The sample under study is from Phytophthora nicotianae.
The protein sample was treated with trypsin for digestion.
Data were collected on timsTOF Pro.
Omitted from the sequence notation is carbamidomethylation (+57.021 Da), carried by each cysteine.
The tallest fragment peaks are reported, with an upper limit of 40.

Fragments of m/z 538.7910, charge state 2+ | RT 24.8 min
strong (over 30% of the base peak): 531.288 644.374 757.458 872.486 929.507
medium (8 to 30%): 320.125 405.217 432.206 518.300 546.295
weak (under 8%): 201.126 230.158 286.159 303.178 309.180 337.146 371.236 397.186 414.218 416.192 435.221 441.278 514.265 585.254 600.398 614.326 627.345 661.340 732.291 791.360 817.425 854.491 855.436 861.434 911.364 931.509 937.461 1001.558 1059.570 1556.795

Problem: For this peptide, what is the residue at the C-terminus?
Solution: Arginine (R).

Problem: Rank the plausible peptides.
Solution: FGDLIVEQR
Probability: 0.99
Alternative assignments: none close

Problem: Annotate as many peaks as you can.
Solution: y2+ (303.18) | b3+ (320.13) | y4-NH3+ (514.27) | a5+ (518.30) | y4+ (531.29) | b5+ (546.30) | b6-H2O+ (627.35) | y5+ (644.37) | y6+ (757.46) | y7+ (872.49) | y8+ (929.51)